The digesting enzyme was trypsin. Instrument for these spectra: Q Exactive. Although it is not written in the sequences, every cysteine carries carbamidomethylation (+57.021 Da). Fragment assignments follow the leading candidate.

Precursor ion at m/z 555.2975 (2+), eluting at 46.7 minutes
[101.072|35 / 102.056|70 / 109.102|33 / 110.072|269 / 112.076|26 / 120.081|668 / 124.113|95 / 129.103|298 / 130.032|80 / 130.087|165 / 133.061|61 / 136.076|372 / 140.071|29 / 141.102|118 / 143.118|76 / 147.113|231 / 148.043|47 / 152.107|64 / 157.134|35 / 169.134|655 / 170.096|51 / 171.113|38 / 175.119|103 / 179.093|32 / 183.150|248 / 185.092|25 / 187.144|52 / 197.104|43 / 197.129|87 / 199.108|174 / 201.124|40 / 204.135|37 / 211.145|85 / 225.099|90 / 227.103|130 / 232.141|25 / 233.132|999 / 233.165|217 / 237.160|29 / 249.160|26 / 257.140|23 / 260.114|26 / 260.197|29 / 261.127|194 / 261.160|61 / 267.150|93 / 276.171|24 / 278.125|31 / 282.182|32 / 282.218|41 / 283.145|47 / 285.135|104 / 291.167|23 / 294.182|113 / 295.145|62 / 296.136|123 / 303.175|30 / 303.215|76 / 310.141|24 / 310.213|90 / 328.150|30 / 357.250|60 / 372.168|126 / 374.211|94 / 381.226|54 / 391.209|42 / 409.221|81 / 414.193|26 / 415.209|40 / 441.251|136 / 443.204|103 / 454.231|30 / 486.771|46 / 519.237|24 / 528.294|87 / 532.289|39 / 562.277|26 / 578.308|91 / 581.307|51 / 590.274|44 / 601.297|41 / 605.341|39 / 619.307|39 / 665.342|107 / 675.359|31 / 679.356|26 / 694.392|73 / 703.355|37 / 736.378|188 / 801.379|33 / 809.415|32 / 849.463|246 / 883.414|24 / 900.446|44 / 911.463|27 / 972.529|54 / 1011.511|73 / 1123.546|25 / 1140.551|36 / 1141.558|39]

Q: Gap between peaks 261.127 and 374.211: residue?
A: It works out to 113.084, which fits leucine or isoleucine (L/I) (residue mass 113.084).

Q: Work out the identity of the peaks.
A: y1+ +K 147.11, y2+ +F 294.18, y3+ +F 441.25, y4+ +H 578.31, y5+ +S 665.34, y6+ +A 736.38, y7+ +L 849.46, b2+ +M(ox)I 261.13, b3+ +L 374.21, y1-H2O+ 129.10, y1-NH3+ 130.09, y2-H2O+ 276.17, b2-CH4SO+ 197.13, b3-CH4SO+ 310.21, b6-CH4SO+ 605.34, a2+ 233.13, int. ASH-H2O 278.13, int. ASH 296.14, int. SHF 372.17, int. LASH 409.22, int. ASHF 443.20, int. SHFF 519.24, imm. H 110.07, imm. F 120.08

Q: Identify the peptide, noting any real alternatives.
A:
- M(ox)ILASHFFK - 99%
Likely interfering peptide: IFYPETTDIYDRK, charge 3, m/z 554.28; its peaks: b2+ 261.16, y2+ 303.22, y4+ 581.31, y5+ 694.39, y6+ 809.42, y8+ 1011.51, y9+ 1140.55